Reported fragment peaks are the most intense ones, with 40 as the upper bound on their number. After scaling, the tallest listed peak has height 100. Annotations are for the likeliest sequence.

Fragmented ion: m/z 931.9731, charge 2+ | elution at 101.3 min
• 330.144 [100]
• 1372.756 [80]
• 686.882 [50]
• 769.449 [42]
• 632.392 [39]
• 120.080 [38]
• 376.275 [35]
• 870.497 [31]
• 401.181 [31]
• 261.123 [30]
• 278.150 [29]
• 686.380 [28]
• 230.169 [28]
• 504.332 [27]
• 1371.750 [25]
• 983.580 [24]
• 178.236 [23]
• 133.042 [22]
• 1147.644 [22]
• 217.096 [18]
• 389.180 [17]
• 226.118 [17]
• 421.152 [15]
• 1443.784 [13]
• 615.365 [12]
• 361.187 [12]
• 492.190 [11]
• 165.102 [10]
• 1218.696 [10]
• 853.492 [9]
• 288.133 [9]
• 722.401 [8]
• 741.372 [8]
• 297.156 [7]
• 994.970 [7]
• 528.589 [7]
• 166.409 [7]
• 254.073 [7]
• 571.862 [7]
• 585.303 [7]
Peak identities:
376.275 → y1
504.332 → y2
632.392 → y3
769.449 → y4
870.497 → y5
983.580 → y6
1371.750 → y10
686.380 → y10++
261.123 → b2
421.152 → b3
492.190 → b4
615.365 → y3-NH3
226.118 → int(APG)
297.156 → int(APGA)
389.180 → int(PGAY)
120.080 → immonium F
133.042 → immonium C(cam)
230.169 → tag ion
Hits:
#1 [Acetyl]-AFC[Carbamidomethyl]APGAYLTHQQK[TMT6plex] (high, 99%)
Mods: acetylation on the N-terminus, carbamidomethylation on C3 and a TMT 6/10/11-plex tag on K14; Mass error: -1.7 ppm; Matched intensity: 48%; Backbone bonds with an ion: 9 of 13; Source protein: NADH dehydrogenase [ubiquinone] 1 beta subcomplex subunit 9 (NDUFB9, A0ABI7YNV7); Species: Felis catus

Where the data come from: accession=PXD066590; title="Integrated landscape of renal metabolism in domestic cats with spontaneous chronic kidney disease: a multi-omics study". Biological source: Felis catus. The sample: material: kidney cortex. Proteolytic enzyme: trypsin. Measured on Orbitrap Fusion Lumos.